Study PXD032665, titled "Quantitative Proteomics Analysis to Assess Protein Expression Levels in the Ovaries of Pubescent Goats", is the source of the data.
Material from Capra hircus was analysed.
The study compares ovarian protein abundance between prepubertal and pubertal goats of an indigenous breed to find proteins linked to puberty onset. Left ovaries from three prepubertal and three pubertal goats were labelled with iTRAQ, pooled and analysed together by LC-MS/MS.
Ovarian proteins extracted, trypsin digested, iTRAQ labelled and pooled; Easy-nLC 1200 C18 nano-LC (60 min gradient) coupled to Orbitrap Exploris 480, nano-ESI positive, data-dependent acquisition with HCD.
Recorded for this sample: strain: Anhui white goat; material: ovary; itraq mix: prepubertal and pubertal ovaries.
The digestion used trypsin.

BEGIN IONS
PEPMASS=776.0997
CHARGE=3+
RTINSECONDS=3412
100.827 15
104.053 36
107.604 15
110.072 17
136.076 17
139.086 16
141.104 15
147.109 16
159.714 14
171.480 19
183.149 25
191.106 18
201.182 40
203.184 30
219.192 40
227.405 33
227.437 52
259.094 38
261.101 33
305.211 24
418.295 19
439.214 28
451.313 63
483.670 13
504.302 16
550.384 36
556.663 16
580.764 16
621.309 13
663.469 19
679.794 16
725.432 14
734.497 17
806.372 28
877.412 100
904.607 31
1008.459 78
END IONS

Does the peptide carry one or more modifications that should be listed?
Yes, the peptide bears an iTRAQ 8-plex tag on the N-terminus and an iTRAQ 8-plex tag on K17.

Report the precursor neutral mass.
By the relation M = (m/z − 1.00728) × 3, M is 2325.277 Da.

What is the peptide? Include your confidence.
(+304.21)-GEDEAAMVESVGLALVK(+304.21)
How sure: almost certain, 99%
Other possibilities: none in contention

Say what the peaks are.
y1	451.313
y2	550.384
y3	663.469
y4	734.497
y6	904.607
y11(2+)	725.432
b5	806.372
b6	877.412
b7	1008.459
M immonium	104.053
cleaved tag	305.211

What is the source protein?
Bifunctional UDP-N-acetylglucosamine 2-epimerase/N-acetylmannosamine kinase (GNE, A0A452G8I9), residues 78 to 94.

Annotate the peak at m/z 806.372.
The ion observed at m/z 806.372 is b5. It represents the first 5 residues (GEDEA), charge 1+.

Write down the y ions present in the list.
y1, y2, y3, y4, y6 and y11.

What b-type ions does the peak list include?
b5, b6 and b7.